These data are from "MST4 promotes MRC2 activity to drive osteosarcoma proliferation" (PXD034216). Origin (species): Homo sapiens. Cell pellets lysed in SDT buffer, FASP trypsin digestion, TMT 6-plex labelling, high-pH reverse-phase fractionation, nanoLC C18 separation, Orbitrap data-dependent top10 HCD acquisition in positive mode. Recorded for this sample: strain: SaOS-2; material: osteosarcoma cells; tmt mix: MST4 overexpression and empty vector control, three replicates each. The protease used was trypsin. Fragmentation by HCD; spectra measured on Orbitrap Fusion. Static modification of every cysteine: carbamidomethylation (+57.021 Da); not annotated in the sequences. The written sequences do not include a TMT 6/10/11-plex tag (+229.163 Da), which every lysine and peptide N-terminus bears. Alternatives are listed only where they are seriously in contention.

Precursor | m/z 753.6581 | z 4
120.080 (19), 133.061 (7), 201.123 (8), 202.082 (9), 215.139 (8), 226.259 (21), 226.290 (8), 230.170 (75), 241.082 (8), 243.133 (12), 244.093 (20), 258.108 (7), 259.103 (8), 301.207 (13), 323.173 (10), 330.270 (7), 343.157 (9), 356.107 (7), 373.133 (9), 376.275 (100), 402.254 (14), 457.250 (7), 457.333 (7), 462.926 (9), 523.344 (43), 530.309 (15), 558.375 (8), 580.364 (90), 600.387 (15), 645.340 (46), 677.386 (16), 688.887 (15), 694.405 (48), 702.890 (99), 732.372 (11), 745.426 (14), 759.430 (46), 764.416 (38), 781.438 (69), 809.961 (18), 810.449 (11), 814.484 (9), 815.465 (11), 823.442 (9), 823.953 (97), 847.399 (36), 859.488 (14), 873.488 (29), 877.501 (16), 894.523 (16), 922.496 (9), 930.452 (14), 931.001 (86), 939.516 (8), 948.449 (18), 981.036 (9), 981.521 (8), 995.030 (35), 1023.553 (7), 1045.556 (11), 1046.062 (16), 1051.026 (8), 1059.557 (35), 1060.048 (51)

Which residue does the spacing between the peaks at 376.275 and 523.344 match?
That is a gap of 147.069, so it matches phenylalanine (F) (residue mass 147.068).

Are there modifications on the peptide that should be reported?
The answer is no.

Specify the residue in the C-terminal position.
Lysine [K].

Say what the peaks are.
- immonium F, 120.080
- internal-TV, 201.123
- internal-SN, 202.082
- internal-LE-CO, 215.139
- tag ion, 230.170
- internal-LE, 243.133
- internal-QD, 244.093
- internal-QE, 258.108
- internal-SNG, 259.103
- b_1, 301.207
- internal-DQE, 373.133
- y_1, 376.275
- b_2, 402.254
- internal-VK, 457.333
- y_2, 523.344
- b_3, 530.309
- y_3, 580.364
- internal-KLE, 600.387
- b_4, 645.340
- y_4-NH3, 677.386
- y_4, 694.405
- b_9^2+, 702.890
- b_5, 732.372
- b_10^2+, 759.430
- y_5-NH3, 764.416
- y_5, 781.438
- b_11^2+, 823.953
- b_6, 847.399
- b_12^2+, 873.488
- y_6-NH3, 877.501
- y_6, 894.523
- b_13^2+, 931.001
- b_7, 948.449
- b_14^2+, 995.030
- b_15^2+, 1059.557

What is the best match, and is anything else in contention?
ATQDSDTVKLEVDQELSNGFK [99%]

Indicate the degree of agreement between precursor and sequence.
The expected m/z is 753.6590, making the error -1.1 ppm.

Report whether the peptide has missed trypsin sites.
1 altogether: after K9.